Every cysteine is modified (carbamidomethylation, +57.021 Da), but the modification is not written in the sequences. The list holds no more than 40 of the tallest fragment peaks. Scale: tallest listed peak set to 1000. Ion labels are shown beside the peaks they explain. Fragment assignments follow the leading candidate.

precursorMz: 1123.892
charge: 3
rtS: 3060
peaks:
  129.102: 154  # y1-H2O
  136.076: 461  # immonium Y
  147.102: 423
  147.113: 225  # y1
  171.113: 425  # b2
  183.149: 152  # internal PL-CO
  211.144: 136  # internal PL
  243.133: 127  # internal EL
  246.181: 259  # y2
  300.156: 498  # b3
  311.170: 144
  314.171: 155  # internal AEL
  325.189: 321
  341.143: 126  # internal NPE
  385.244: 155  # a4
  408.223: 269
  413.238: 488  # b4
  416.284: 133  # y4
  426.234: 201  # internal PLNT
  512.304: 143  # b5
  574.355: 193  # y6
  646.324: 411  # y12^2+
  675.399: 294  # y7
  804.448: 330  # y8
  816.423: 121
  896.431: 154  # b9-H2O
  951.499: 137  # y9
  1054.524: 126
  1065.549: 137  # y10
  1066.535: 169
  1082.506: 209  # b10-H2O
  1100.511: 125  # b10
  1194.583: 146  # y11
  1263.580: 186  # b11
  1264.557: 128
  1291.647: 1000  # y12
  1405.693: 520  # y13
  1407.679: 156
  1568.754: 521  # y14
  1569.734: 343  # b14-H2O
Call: VAELVDEGTWYPLNTLYNPENFETGTGIVK (0.99)
PTMs: none; Formula: C154H229N35O50; Intensity explained: 82%; Bond coverage: 18 of 29

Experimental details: Cleaved with trypsin. The measurements used Q Exactive HF as the mass spectrometer and HCD for fragmentation.